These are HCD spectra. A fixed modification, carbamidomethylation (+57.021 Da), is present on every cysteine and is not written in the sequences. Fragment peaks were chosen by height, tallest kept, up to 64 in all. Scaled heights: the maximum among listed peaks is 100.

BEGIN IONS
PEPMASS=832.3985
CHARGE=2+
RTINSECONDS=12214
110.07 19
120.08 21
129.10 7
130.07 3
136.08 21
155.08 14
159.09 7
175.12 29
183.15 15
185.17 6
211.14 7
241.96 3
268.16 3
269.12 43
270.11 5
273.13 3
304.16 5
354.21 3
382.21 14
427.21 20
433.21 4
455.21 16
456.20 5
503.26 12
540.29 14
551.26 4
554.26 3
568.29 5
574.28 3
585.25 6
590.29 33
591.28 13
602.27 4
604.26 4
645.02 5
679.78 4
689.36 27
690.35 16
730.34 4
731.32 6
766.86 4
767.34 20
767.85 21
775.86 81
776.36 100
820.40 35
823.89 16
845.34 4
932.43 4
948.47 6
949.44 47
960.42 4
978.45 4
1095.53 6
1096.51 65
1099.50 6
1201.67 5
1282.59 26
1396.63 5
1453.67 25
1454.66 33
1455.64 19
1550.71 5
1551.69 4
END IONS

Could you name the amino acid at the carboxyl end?
R (arginine).

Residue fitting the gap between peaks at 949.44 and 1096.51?
The gap equals 147.07 and corresponds to phenylalanine (F), which has a residue mass of 147.07.

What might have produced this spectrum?
IPGNWFQ[+0.9840]MVSAQER (99%)

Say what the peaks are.
120.08 (imm(F)); 155.08 (internal PG); 159.09 (imm(W)); 175.12 (y1); 183.15 (a2); 211.14 (b2); 268.16 (b3); 269.12 (internal PGN); 304.16 (y2); 354.21 (a4); 382.21 (b4); 455.21 (internal PGNW); 503.26 (y4); 540.29 (a5); 551.26 (b5-17); 568.29 (b5); 590.29 (y5); 602.27 (internal PGNWF); 689.36 (y6); 731.32 (internal PGNWFQ[+0.9840]); 766.86 (y13-18^2+); 767.34 (y13-17^2+); 767.85 (y13-17^2+ iso1); 775.86 (y13^2+); 776.36 (y13^2+ iso1); 820.40 (y7); 823.89 (precursor-17^2+); 932.43 (y8-17); 949.44 (y8); 1096.51 (y9); 1282.59 (y10); 1396.63 (y11); 1453.67 (y12); 1454.66 (y12 iso1); 1550.71 (y13)

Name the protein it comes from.
Filamin-C (FLNC, Q14315), residues 2160 to 2173.

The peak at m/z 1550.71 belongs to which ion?
The peak at m/z 1550.71 is assigned to y13, which represents the last 13 residues (PGNWFQMVSAQER), charge 1+.